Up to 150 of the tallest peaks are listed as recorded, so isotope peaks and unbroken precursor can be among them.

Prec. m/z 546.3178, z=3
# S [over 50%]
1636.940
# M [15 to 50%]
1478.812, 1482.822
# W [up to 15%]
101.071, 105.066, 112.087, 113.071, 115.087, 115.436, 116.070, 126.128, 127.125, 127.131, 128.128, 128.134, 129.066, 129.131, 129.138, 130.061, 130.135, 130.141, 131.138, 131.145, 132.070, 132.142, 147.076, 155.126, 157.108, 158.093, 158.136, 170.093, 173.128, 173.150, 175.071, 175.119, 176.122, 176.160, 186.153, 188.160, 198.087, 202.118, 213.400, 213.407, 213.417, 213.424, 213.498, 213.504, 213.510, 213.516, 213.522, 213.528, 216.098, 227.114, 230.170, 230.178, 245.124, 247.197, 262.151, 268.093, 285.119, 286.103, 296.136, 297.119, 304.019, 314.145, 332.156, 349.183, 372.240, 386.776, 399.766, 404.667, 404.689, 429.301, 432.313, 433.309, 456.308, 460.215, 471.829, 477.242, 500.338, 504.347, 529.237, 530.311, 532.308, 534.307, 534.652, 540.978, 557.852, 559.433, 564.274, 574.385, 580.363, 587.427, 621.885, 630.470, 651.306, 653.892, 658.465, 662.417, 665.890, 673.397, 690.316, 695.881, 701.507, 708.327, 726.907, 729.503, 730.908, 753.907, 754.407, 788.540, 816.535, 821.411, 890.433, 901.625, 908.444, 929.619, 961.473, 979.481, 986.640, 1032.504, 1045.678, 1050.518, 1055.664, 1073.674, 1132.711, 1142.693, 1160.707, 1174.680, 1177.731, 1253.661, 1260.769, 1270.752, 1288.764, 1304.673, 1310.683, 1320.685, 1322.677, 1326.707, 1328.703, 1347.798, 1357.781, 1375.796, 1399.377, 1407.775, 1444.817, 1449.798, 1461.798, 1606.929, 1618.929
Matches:
#1 [TMT6plex]-K[TMT6plex]AASLGSSQSSR | very strong
Modified residues: a TMT 6/10/11-plex tag on the N-terminus and a TMT 6/10/11-plex tag on K1
Formula: C62[13C]8H123N19[15N]2O23
Calculated mass: 1635.9310 Da
Error: +0.4 ppm
Order taken from the database: none
What each peak is:
101.071	immonium Q
112.087	immonium R-17
126.128	reporter
127.125	reporter
127.131	reporter
128.128	reporter
128.134	reporter
129.131	reporter
129.138	reporter
130.135	reporter
130.141	reporter
131.138	reporter
131.145	reporter
132.142	reporter isotope
157.108	y1-18
158.093	y1-17
175.119	y1
176.122	y1 isotope
230.170	tag ion
245.124	y2-17
262.151	y2
332.156	y3-17
349.183	y3
399.766	b4-18^2
456.308	b5-18^2
460.215	y4-17
477.242	y4
559.433	a1
564.274	y5
587.427	b1
630.470	a2
651.306	y6
658.465	b2
690.316	y7-18
701.507	a3
708.327	y7
729.503	b3
788.540	a4
816.535	b4
821.411	y8
890.433	y9-18
901.625	a5
908.444	y9
929.619	b5
961.473	y10-18
979.481	y10
986.640	b6
1032.504	y11-18
1045.678	a7
1050.518	y11
1055.664	b7-18
1073.674	b7
1132.711	a8
1142.693	b8-18
1160.707	b8
1260.769	a9
1270.752	b9-18
1288.764	b9
1347.798	a10
1357.781	b10-18
1375.796	b10
1444.817	b11-18
1636.940	precursor

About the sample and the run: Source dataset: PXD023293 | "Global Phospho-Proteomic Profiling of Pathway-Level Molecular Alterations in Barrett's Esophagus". The analysed material came from Homo sapiens. Conditions of this sample: material: esophageal biopsy; multiplexed: Barrett's esophagus, paired adjacent normal and non-Barrett's control biopsies. The proteins underwent trypsin digestion. Spectra from Q Exactive HF-X. Multiply charged fragments may be listed at their singly charged m/z, since the data were charge-deconvoluted.